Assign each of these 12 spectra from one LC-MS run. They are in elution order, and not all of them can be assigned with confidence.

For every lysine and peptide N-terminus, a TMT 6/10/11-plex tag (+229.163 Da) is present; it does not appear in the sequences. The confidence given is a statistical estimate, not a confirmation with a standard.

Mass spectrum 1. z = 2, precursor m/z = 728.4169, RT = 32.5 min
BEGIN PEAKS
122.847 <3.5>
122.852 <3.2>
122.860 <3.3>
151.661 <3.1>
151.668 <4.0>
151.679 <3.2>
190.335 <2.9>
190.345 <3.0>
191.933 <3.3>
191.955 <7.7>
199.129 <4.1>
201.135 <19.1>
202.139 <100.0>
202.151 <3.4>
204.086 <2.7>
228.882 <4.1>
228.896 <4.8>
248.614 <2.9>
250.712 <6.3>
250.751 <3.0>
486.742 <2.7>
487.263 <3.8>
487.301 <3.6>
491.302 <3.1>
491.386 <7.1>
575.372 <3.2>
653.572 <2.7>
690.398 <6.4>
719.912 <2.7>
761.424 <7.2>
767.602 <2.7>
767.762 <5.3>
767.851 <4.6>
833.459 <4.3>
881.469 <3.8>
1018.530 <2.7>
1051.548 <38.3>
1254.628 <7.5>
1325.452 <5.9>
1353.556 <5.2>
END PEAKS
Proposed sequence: SQAHLDAGAK
Estimated probability: 60%
Alternatives: none
Measured neutral mass: 1454.819 Da
Assigned peaks:
BEGIN PEAKS
122.847 <3.5> [none]
122.852 <3.2> [none]
122.860 <3.3> [none]
151.661 <3.1> [none]
151.668 <4.0> [none]
151.679 <3.2> [none]
190.335 <2.9> [none]
190.345 <3.0> [none]
191.933 <3.3> [none]
191.955 <7.7> [none]
199.129 <4.1> [none]
201.135 <19.1> [none]
202.139 <100.0> [none]
202.151 <3.4> [none]
204.086 <2.7> [none]
228.882 <4.1> [none]
228.896 <4.8> [none]
248.614 <2.9> [none]
250.712 <6.3> [none]
250.751 <3.0> [none]
486.742 <2.7> [none]
487.263 <3.8> [none]
487.301 <3.6> [y3-NH3]
491.302 <3.1> [none]
491.386 <7.1> [none]
575.372 <3.2> [y4]
653.572 <2.7> [none]
690.398 <6.4> [y5]
719.912 <2.7> [parent-NH3²⁺]
761.424 <7.2> [none]
767.602 <2.7> [none]
767.762 <5.3> [none]
767.851 <4.6> [none]
833.459 <4.3> [none]
881.469 <3.8> [b6]
1018.530 <2.7> [none]
1051.548 <38.3> [none]
1254.628 <7.5> [none]
1325.452 <5.9> [none]
1353.556 <5.2> [none]
END PEAKS

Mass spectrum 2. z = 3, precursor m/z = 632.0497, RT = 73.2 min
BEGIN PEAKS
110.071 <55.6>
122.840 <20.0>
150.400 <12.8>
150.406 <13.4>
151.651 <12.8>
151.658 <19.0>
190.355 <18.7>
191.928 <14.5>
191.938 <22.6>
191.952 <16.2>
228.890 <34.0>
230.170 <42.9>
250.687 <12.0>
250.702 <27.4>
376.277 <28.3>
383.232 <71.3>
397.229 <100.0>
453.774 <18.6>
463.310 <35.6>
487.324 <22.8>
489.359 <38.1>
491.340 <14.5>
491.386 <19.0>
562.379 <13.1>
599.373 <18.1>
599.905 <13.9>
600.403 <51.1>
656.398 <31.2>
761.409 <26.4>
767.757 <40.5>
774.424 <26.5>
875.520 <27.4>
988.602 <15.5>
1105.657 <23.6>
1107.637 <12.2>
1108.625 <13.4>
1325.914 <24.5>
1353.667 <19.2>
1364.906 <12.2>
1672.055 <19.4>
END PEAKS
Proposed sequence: AGLQGHIIGGAQVSK
Estimated probability: 99%
Alternatives: none
Chemical formula: C78[13C]8H146N22[15N]2O23
Precursor mass error: +3.7 ppm
Measured neutral mass: 1893.127 Da
Residues the ladder does not order: A1-Q4, G9-Q12
Assigned peaks:
BEGIN PEAKS
110.071 <55.6> [immonium H]
122.840 <20.0> [none]
150.400 <12.8> [none]
150.406 <13.4> [none]
151.651 <12.8> [none]
151.658 <19.0> [none]
190.355 <18.7> [none]
191.928 <14.5> [none]
191.938 <22.6> [none]
191.952 <16.2> [none]
228.890 <34.0> [none]
230.170 <42.9> [cleaved tag]
250.687 <12.0> [none]
250.702 <27.4> [none]
376.277 <28.3> [y1]
383.232 <71.3> [none]
397.229 <100.0> [b6²⁺]
453.774 <18.6> [b7²⁺]
463.310 <35.6> [y2]
487.324 <22.8> [none]
489.359 <38.1> [none]
491.340 <14.5> [none]
491.386 <19.0> [none]
562.379 <13.1> [y3]
599.373 <18.1> [b4]
599.905 <13.9> [none]
600.403 <51.1> [none]
656.398 <31.2> [b5]
761.409 <26.4> [none]
767.757 <40.5> [none]
774.424 <26.5> [none]
875.520 <27.4> [y7]
988.602 <15.5> [y8]
1105.657 <23.6> [none]
1107.637 <12.2> [none]
1108.625 <13.4> [none]
1325.914 <24.5> [none]
1353.667 <19.2> [none]
1364.906 <12.2> [none]
1672.055 <19.4> [none]
END PEAKS

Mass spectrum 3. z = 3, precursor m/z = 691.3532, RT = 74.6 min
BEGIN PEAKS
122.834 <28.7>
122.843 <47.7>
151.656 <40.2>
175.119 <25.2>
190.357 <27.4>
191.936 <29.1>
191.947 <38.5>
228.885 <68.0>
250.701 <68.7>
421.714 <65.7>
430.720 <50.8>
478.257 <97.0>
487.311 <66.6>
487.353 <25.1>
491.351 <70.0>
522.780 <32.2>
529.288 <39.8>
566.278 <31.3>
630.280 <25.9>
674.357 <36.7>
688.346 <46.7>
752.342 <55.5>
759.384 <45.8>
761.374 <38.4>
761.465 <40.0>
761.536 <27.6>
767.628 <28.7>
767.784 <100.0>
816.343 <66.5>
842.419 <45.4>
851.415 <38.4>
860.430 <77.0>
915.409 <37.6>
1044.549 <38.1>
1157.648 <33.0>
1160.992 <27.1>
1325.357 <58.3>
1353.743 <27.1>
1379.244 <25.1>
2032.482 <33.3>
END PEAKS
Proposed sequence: NQSEATLALVADGM(ox)GGHR
Estimated probability: 90%
Alternatives: none
Chemical formula: C82[13C]4H143N26[15N]O30S
Precursor mass error: +2.8 ppm
Measured neutral mass: 2071.038 Da
Residues the ladder does not order: N1-E4, L7-A8, A11-D12, G13-H17
Assigned peaks:
BEGIN PEAKS
122.834 <28.7> [none]
122.843 <47.7> [none]
151.656 <40.2> [none]
175.119 <25.2> [y1]
190.357 <27.4> [none]
191.936 <29.1> [none]
191.947 <38.5> [none]
228.885 <68.0> [none]
250.701 <68.7> [none]
421.714 <65.7> [none]
430.720 <50.8> [none]
478.257 <97.0> [none]
487.311 <66.6> [none]
487.353 <25.1> [none]
491.351 <70.0> [none]
522.780 <32.2> [none]
529.288 <39.8> [none]
566.278 <31.3> [y6-CH4SO]
630.280 <25.9> [y6]
674.357 <36.7> [none]
688.346 <46.7> [b4]
752.342 <55.5> [y8-CH4SO]
759.384 <45.8> [b5]
761.374 <38.4> [none]
761.465 <40.0> [none]
761.536 <27.6> [none]
767.628 <28.7> [none]
767.784 <100.0> [none]
816.343 <66.5> [y8]
842.419 <45.4> [b6-H2O]
851.415 <38.4> [y9-CH4SO]
860.430 <77.0> [b6]
915.409 <37.6> [y9]
1044.549 <38.1> [b8]
1157.648 <33.0> [b9]
1160.992 <27.1> [none]
1325.357 <58.3> [none]
1353.743 <27.1> [none]
1379.244 <25.1> [none]
2032.482 <33.3> [none]
END PEAKS

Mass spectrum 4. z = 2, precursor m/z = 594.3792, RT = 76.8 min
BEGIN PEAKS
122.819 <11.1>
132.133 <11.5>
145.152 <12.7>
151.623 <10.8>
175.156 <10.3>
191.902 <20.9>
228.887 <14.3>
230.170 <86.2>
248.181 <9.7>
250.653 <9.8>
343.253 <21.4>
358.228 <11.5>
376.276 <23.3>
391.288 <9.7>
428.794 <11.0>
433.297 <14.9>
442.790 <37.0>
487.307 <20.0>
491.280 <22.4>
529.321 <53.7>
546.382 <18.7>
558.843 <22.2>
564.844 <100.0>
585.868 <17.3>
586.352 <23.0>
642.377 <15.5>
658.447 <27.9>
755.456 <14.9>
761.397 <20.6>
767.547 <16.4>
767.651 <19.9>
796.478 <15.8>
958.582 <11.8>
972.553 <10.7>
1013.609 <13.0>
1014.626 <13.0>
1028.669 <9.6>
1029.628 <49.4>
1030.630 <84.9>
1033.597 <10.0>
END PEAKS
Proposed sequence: GAGNLLGK
Estimated probability: 90%
Alternatives: none
Chemical formula: C47[13C]8H96N12[15N]2O14
Precursor mass error: -0.1 ppm
Measured neutral mass: 1186.744 Da
Residues the ladder does not order: G1-A2, G3-L5
Assigned peaks:
BEGIN PEAKS
122.819 <11.1> [none]
132.133 <11.5> [none]
145.152 <12.7> [none]
151.623 <10.8> [none]
175.156 <10.3> [none]
191.902 <20.9> [none]
228.887 <14.3> [none]
230.170 <86.2> [cleaved tag]
248.181 <9.7> [none]
250.653 <9.8> [none]
343.253 <21.4> [none]
358.228 <11.5> [b2]
376.276 <23.3> [y1]
391.288 <9.7> [none]
428.794 <11.0> [none]
433.297 <14.9> [y2]
442.790 <37.0> [none]
487.307 <20.0> [none]
491.280 <22.4> [none]
529.321 <53.7> [none]
546.382 <18.7> [y3]
558.843 <22.2> [none]
564.844 <100.0> [none]
585.868 <17.3> [parent-NH3²⁺]
586.352 <23.0> [none]
642.377 <15.5> [b5]
658.447 <27.9> [none]
755.456 <14.9> [b6]
761.397 <20.6> [none]
767.547 <16.4> [none]
767.651 <19.9> [none]
796.478 <15.8> [none]
958.582 <11.8> [none]
972.553 <10.7> [none]
1013.609 <13.0> [none]
1014.626 <13.0> [none]
1028.669 <9.6> [none]
1029.628 <49.4> [none]
1030.630 <84.9> [none]
1033.597 <10.0> [none]
END PEAKS

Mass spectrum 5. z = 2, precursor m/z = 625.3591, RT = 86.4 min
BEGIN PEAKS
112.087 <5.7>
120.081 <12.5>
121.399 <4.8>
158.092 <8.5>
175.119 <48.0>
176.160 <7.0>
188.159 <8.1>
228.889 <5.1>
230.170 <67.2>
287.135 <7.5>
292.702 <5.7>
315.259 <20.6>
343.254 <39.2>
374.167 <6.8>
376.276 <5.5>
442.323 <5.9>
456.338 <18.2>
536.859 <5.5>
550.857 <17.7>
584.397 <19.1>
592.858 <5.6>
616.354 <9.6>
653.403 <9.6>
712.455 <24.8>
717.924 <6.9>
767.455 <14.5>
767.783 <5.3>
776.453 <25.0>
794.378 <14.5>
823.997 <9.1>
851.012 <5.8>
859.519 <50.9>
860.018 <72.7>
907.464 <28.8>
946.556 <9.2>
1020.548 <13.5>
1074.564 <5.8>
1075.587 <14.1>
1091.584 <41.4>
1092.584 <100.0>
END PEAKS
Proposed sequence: LIQQFSER
Estimated probability: 99%
Alternatives: none
Chemical formula: C53[13C]4H93N14[15N]O16
Precursor mass error: +0.6 ppm
Measured neutral mass: 1248.704 Da
Residues the ladder does not order: none
Assigned peaks:
BEGIN PEAKS
112.087 <5.7> [immonium R-NH3]
120.081 <12.5> [immonium F]
121.399 <4.8> [none]
158.092 <8.5> [y1-NH3]
175.119 <48.0> [y1]
176.160 <7.0> [none]
188.159 <8.1> [none]
228.889 <5.1> [none]
230.170 <67.2> [cleaved tag]
287.135 <7.5> [y2-NH3]
292.702 <5.7> [none]
315.259 <20.6> [a1]
343.254 <39.2> [b1]
374.167 <6.8> [y3-NH3]
376.276 <5.5> [none]
442.323 <5.9> [none]
456.338 <18.2> [b2]
536.859 <5.5> [none]
550.857 <17.7> [none]
584.397 <19.1> [b3]
592.858 <5.6> [none]
616.354 <9.6> [parent-H2O²⁺]
653.403 <9.6> [none]
712.455 <24.8> [b4]
717.924 <6.9> [none]
767.455 <14.5> [none]
767.783 <5.3> [none]
776.453 <25.0> [none]
794.378 <14.5> [y6]
823.997 <9.1> [none]
851.012 <5.8> [none]
859.519 <50.9> [b5]
860.018 <72.7> [none]
907.464 <28.8> [y7]
946.556 <9.2> [b6]
1020.548 <13.5> [none]
1074.564 <5.8> [none]
1075.587 <14.1> [none]
1091.584 <41.4> [none]
1092.584 <100.0> [none]
END PEAKS

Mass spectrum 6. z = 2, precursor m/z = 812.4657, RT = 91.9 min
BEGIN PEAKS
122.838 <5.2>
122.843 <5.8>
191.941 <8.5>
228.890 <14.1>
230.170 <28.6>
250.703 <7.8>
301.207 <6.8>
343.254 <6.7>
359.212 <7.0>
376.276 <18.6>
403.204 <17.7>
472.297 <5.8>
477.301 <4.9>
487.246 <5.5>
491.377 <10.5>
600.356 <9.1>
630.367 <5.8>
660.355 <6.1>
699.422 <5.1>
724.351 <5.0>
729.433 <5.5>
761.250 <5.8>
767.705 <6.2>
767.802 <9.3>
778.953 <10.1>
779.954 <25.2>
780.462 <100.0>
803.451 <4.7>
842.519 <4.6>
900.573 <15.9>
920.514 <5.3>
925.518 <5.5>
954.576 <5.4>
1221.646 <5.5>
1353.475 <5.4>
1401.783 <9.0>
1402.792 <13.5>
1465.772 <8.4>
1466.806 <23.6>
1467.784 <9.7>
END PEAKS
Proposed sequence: IEQVGYVTEK
Estimated probability: 90%
Alternatives: none
Chemical formula: C68[13C]8H124N14[15N]2O22
Precursor mass error: -7.2 ppm
Measured neutral mass: 1622.917 Da
Residues the ladder does not order: G5-E9
Assigned peaks:
BEGIN PEAKS
122.838 <5.2> [none]
122.843 <5.8> [none]
191.941 <8.5> [none]
228.890 <14.1> [none]
230.170 <28.6> [cleaved tag]
250.703 <7.8> [none]
301.207 <6.8> [none]
343.254 <6.7> [b1]
359.212 <7.0> [none]
376.276 <18.6> [y1]
403.204 <17.7> [none]
472.297 <5.8> [b2]
477.301 <4.9> [none]
487.246 <5.5> [none]
491.377 <10.5> [none]
600.356 <9.1> [b3]
630.367 <5.8> [none]
660.355 <6.1> [none]
699.422 <5.1> [b4]
724.351 <5.0> [none]
729.433 <5.5> [none]
761.250 <5.8> [none]
767.705 <6.2> [none]
767.802 <9.3> [none]
778.953 <10.1> [none]
779.954 <25.2> [none]
780.462 <100.0> [none]
803.451 <4.7> [none]
842.519 <4.6> [none]
900.573 <15.9> [none]
920.514 <5.3> [none]
925.518 <5.5> [y6]
954.576 <5.4> [none]
1221.646 <5.5> [none]
1353.475 <5.4> [none]
1401.783 <9.0> [none]
1402.792 <13.5> [none]
1465.772 <8.4> [none]
1466.806 <23.6> [none]
1467.784 <9.7> [none]
END PEAKS

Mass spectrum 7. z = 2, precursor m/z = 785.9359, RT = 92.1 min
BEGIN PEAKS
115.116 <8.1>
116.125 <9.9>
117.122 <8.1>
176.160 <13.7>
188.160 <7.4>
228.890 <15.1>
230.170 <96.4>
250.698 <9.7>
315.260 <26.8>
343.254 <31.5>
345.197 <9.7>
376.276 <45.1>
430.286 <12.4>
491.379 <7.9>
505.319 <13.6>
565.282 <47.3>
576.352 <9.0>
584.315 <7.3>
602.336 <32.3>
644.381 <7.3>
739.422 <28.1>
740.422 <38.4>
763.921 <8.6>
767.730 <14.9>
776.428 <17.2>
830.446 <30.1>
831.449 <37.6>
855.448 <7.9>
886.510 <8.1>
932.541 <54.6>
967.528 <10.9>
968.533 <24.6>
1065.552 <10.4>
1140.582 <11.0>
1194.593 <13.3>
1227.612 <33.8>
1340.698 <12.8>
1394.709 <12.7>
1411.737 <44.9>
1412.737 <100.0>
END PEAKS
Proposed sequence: DLSVIETPPTNR
Estimated probability: 80%
Alternatives: none
Measured neutral mass: 1569.857 Da
Assigned peaks:
BEGIN PEAKS
115.116 <8.1> [none]
116.125 <9.9> [none]
117.122 <8.1> [none]
176.160 <13.7> [none]
188.160 <7.4> [none]
228.890 <15.1> [none]
230.170 <96.4> [cleaved tag]
250.698 <9.7> [none]
315.260 <26.8> [none]
343.254 <31.5> [none]
345.197 <9.7> [b1]
376.276 <45.1> [none]
430.286 <12.4> [a2]
491.379 <7.9> [none]
505.319 <13.6> [none]
565.282 <47.3> [none]
576.352 <9.0> [none]
584.315 <7.3> [y5]
602.336 <32.3> [none]
644.381 <7.3> [b4]
739.422 <28.1> [none]
740.422 <38.4> [none]
763.921 <8.6> [none]
767.730 <14.9> [none]
776.428 <17.2> [none]
830.446 <30.1> [none]
831.449 <37.6> [none]
855.448 <7.9> [none]
886.510 <8.1> [b6]
932.541 <54.6> [none]
967.528 <10.9> [none]
968.533 <24.6> [none]
1065.552 <10.4> [none]
1140.582 <11.0> [none]
1194.593 <13.3> [none]
1227.612 <33.8> [none]
1340.698 <12.8> [none]
1394.709 <12.7> [none]
1411.737 <44.9> [none]
1412.737 <100.0> [none]
END PEAKS

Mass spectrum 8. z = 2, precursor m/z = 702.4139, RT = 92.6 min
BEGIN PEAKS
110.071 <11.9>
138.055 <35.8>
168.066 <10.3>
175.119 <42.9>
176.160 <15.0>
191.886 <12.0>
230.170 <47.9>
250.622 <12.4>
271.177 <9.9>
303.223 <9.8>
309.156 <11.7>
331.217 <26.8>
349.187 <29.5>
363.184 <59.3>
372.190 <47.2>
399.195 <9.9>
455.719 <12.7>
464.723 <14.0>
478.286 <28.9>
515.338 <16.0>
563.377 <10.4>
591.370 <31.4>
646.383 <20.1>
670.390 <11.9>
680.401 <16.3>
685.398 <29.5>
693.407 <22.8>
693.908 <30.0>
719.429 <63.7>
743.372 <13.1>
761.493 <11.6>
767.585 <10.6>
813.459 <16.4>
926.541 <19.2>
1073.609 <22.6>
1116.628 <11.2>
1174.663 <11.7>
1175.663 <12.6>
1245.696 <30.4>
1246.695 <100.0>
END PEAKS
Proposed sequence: TFIQPTQALR
Estimated probability: 99%
Alternatives: none
Chemical formula: C61[13C]4H107N16[15N]O17
Precursor mass error: -0.2 ppm
Measured neutral mass: 1402.813 Da
Residues the ladder does not order: P5-A8
Assigned peaks:
BEGIN PEAKS
110.071 <11.9> [none]
138.055 <35.8> [none]
168.066 <10.3> [none]
175.119 <42.9> [y1]
176.160 <15.0> [none]
191.886 <12.0> [none]
230.170 <47.9> [cleaved tag]
250.622 <12.4> [none]
271.177 <9.9> [y2-NH3]
303.223 <9.8> [a1]
309.156 <11.7> [none]
331.217 <26.8> [b1]
349.187 <29.5> [none]
363.184 <59.3> [none]
372.190 <47.2> [none]
399.195 <9.9> [none]
455.719 <12.7> [none]
464.723 <14.0> [none]
478.286 <28.9> [b2]
515.338 <16.0> [none]
563.377 <10.4> [a3]
591.370 <31.4> [b3]
646.383 <20.1> [none]
670.390 <11.9> [none]
680.401 <16.3> [none]
685.398 <29.5> [y6]
693.407 <22.8> [parent-H2O²⁺]
693.908 <30.0> [parent-H2O²⁺+i]
719.429 <63.7> [b4]
743.372 <13.1> [none]
761.493 <11.6> [none]
767.585 <10.6> [none]
813.459 <16.4> [y7]
926.541 <19.2> [y8]
1073.609 <22.6> [y9]
1116.628 <11.2> [b8]
1174.663 <11.7> [none]
1175.663 <12.6> [none]
1245.696 <30.4> [none]
1246.695 <100.0> [none]
END PEAKS

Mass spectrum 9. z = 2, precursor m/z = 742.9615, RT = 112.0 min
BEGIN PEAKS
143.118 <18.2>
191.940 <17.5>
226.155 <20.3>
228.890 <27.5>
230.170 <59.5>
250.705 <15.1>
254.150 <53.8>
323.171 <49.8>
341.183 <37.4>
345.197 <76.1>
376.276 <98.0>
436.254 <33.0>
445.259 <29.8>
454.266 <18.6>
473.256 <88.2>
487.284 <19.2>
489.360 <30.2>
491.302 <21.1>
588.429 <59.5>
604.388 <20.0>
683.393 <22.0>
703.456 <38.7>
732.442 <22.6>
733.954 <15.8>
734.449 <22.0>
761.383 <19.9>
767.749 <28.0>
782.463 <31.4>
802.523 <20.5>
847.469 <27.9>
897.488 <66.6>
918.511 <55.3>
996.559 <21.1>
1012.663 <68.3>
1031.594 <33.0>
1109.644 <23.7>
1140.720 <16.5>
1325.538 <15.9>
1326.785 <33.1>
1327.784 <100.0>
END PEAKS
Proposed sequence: DQPLVDVIK
Estimated probability: 99%
Alternatives: none
Chemical formula: C62[13C]8H119N13[15N]2O19
Precursor mass error: +4.6 ppm
Measured neutral mass: 1483.908 Da
Residues the ladder does not order: P3-L4
Assigned peaks:
BEGIN PEAKS
143.118 <18.2> [none]
191.940 <17.5> [none]
226.155 <20.3> [none]
228.890 <27.5> [none]
230.170 <59.5> [cleaved tag]
250.705 <15.1> [none]
254.150 <53.8> [none]
323.171 <49.8> [none]
341.183 <37.4> [none]
345.197 <76.1> [b1]
376.276 <98.0> [y1]
436.254 <33.0> [none]
445.259 <29.8> [a2]
454.266 <18.6> [none]
473.256 <88.2> [b2]
487.284 <19.2> [none]
489.360 <30.2> [y2]
491.302 <21.1> [none]
588.429 <59.5> [y3]
604.388 <20.0> [none]
683.393 <22.0> [b4]
703.456 <38.7> [y4]
732.442 <22.6> [none]
733.954 <15.8> [parent-H2O²⁺]
734.449 <22.0> [parent-NH3²⁺]
761.383 <19.9> [none]
767.749 <28.0> [none]
782.463 <31.4> [b5]
802.523 <20.5> [y5]
847.469 <27.9> [none]
897.488 <66.6> [b6]
918.511 <55.3> [none]
996.559 <21.1> [b7]
1012.663 <68.3> [y7]
1031.594 <33.0> [none]
1109.644 <23.7> [b8]
1140.720 <16.5> [y8]
1325.538 <15.9> [none]
1326.785 <33.1> [none]
1327.784 <100.0> [none]
END PEAKS

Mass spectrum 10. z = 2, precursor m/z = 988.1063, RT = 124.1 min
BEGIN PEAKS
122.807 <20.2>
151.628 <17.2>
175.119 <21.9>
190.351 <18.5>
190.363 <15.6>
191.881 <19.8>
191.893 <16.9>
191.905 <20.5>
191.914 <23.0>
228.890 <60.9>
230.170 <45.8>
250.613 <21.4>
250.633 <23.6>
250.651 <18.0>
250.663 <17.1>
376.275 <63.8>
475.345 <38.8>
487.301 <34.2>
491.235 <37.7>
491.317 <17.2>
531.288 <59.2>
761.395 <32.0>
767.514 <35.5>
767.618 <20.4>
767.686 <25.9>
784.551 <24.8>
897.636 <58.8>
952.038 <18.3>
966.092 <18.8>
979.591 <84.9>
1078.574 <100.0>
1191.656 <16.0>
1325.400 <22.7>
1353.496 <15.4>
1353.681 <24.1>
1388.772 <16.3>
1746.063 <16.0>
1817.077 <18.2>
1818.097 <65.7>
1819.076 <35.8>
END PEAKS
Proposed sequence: RIAEYTDLPVIVK
Estimated probability: 90%
Alternatives: none
Chemical formula: C86[13C]8H157N19[15N]2O24
Precursor mass error: +3.1 ppm
Measured neutral mass: 1974.198 Da
Residues the ladder does not order: R1-D7, P9-I11
Assigned peaks:
BEGIN PEAKS
122.807 <20.2> [none]
151.628 <17.2> [none]
175.119 <21.9> [none]
190.351 <18.5> [none]
190.363 <15.6> [none]
191.881 <19.8> [none]
191.893 <16.9> [none]
191.905 <20.5> [none]
191.914 <23.0> [none]
228.890 <60.9> [none]
230.170 <45.8> [cleaved tag]
250.613 <21.4> [none]
250.633 <23.6> [none]
250.651 <18.0> [none]
250.663 <17.1> [none]
376.275 <63.8> [y1]
475.345 <38.8> [y2]
487.301 <34.2> [none]
491.235 <37.7> [none]
491.317 <17.2> [none]
531.288 <59.2> [none]
761.395 <32.0> [none]
767.514 <35.5> [none]
767.618 <20.4> [none]
767.686 <25.9> [none]
784.551 <24.8> [y5]
897.636 <58.8> [y6]
952.038 <18.3> [none]
966.092 <18.8> [none]
979.591 <84.9> [parent-NH3²⁺]
1078.574 <100.0> [b7]
1191.656 <16.0> [b8]
1325.400 <22.7> [none]
1353.496 <15.4> [none]
1353.681 <24.1> [none]
1388.772 <16.3> [none]
1746.063 <16.0> [none]
1817.077 <18.2> [none]
1818.097 <65.7> [none]
1819.076 <35.8> [none]
END PEAKS

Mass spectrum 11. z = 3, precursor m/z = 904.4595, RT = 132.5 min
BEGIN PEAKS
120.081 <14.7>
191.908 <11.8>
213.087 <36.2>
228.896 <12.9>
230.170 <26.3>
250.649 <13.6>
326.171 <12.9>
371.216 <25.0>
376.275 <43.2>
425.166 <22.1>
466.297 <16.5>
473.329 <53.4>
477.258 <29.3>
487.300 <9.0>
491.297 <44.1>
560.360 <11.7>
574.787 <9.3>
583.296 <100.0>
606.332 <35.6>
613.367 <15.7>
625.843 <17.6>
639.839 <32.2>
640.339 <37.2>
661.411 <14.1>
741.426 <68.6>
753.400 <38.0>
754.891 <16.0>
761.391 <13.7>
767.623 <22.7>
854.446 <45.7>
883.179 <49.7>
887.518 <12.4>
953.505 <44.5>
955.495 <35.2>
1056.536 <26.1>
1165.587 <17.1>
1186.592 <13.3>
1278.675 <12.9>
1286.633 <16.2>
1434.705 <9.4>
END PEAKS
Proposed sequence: VHFQPDPDIFTETTTFDDK
Estimated probability: 99%
Alternatives: none
Chemical formula: C118[13C]8H185N25[15N]2O39
Precursor mass error: +1.3 ppm
Measured neutral mass: 2710.357 Da
Residues the ladder does not order: V1-H2, P5-D6, P7-D8, T11-E12
Assigned peaks:
BEGIN PEAKS
120.081 <14.7> [immonium F]
191.908 <11.8> [none]
213.087 <36.2> [PD internal]
228.896 <12.9> [none]
230.170 <26.3> [cleaved tag]
250.649 <13.6> [none]
326.171 <12.9> [PDI internal]
371.216 <25.0> [b4²⁺]
376.275 <43.2> [y1]
425.166 <22.1> [PDPD internal]
466.297 <16.5> [b2]
473.329 <53.4> [none]
477.258 <29.3> [b6²⁺]
487.300 <9.0> [none]
491.297 <44.1> [none]
560.360 <11.7> [none]
574.787 <9.3> [b8-NH3²⁺]
583.296 <100.0> [b8²⁺]
606.332 <35.6> [y3]
613.367 <15.7> [b3]
625.843 <17.6> [none]
639.839 <32.2> [b9²⁺]
640.339 <37.2> [b9²⁺+i]
661.411 <14.1> [none]
741.426 <68.6> [b4]
753.400 <38.0> [y4]
754.891 <16.0> [b11-H2O²⁺]
761.391 <13.7> [none]
767.623 <22.7> [none]
854.446 <45.7> [y5]
883.179 <49.7> [none]
887.518 <12.4> [none]
953.505 <44.5> [b6]
955.495 <35.2> [y6]
1056.536 <26.1> [y7]
1165.587 <17.1> [b8]
1186.592 <13.3> [none]
1278.675 <12.9> [b9]
1286.633 <16.2> [y9]
1434.705 <9.4> [none]
END PEAKS

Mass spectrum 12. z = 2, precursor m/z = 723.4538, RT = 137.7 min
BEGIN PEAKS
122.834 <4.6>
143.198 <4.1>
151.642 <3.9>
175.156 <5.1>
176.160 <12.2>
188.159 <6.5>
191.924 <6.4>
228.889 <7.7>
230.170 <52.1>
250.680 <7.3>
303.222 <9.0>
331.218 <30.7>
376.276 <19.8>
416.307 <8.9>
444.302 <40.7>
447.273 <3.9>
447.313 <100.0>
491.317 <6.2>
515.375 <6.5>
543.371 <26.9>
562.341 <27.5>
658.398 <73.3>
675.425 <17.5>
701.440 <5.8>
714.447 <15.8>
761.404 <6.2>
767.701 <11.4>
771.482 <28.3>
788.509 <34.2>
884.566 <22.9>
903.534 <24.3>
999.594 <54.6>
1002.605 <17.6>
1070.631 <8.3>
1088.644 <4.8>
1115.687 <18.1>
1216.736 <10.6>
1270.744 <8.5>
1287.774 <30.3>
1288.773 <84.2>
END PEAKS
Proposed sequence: TLVDLIDAK
Estimated probability: 99%
Alternatives: none
Chemical formula: C60[13C]8H118N12[15N]2O19
Precursor mass error: +1.6 ppm
Measured neutral mass: 1444.893 Da
Residues the ladder does not order: none
Assigned peaks:
BEGIN PEAKS
122.834 <4.6> [none]
143.198 <4.1> [none]
151.642 <3.9> [none]
175.156 <5.1> [none]
176.160 <12.2> [none]
188.159 <6.5> [none]
191.924 <6.4> [none]
228.889 <7.7> [none]
230.170 <52.1> [cleaved tag]
250.680 <7.3> [none]
303.222 <9.0> [a1]
331.218 <30.7> [b1]
376.276 <19.8> [y1]
416.307 <8.9> [a2]
444.302 <40.7> [b2]
447.273 <3.9> [none]
447.313 <100.0> [y2]
491.317 <6.2> [none]
515.375 <6.5> [a3]
543.371 <26.9> [b3]
562.341 <27.5> [y3]
658.398 <73.3> [b4]
675.425 <17.5> [y4]
701.440 <5.8> [none]
714.447 <15.8> [parent-H2O²⁺]
761.404 <6.2> [none]
767.701 <11.4> [none]
771.482 <28.3> [b5]
788.509 <34.2> [y5]
884.566 <22.9> [b6]
903.534 <24.3> [y6]
999.594 <54.6> [b7]
1002.605 <17.6> [y7]
1070.631 <8.3> [b8]
1088.644 <4.8> [none]
1115.687 <18.1> [y8]
1216.736 <10.6> [none]
1270.744 <8.5> [none]
1287.774 <30.3> [none]
1288.773 <84.2> [none]
END PEAKS

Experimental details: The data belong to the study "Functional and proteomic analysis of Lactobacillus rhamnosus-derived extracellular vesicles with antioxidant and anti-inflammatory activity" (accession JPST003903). Sample: Lacticaseibacillus rhamnosus. Vesicles lysed in 8 M urea, reduced with DTT, alkylated with iodoacetamide, trypsin digested, C18 desalted, TMT 6-plex labelled and pooled; nano-LC on PepMap C18 50 cm, 180 min gradient, Orbitrap Exploris 480. Proteins were proteolysed with trypsin. Tandem mass spectra were obtained by HCD.